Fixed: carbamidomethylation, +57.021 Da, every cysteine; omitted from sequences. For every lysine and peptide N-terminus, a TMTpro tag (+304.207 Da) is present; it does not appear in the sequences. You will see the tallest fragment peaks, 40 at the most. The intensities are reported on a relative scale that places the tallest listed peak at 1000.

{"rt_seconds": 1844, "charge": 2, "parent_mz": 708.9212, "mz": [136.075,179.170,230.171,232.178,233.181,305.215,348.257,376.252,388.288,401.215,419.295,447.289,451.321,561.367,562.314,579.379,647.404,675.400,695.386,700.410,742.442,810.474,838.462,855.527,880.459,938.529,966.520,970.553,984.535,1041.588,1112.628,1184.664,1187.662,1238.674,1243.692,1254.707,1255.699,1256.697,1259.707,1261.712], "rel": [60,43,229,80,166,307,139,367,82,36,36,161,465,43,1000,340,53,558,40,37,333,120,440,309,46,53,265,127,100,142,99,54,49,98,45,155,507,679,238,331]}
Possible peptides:
1. AADLYQK | 0.50
2. ADALYQK | 0.25
The order of two neighbouring residues is in doubt.
Peak annotations for the leading candidate:
136.08 Imm-Y
305.22 intact tag
348.26 a_1
376.25 b_1
419.30 a_2
447.29 b_2
451.32 y_1
561.37 y_2-H2O
562.31 b_3
579.38 y_2
647.40 a_4
675.40 b_4
700.41 precursor-NH3++
742.44 y_3
810.47 a_5
838.46 b_5
855.53 y_4
938.53 a_6
966.52 b_6
970.55 y_5
1041.59 y_6

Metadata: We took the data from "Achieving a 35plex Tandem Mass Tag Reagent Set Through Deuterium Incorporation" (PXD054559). The biological source of the sample is Homo sapiens. The sample: material: cells. Digestion of the proteins employed trypsin. Fragmentation = HCD.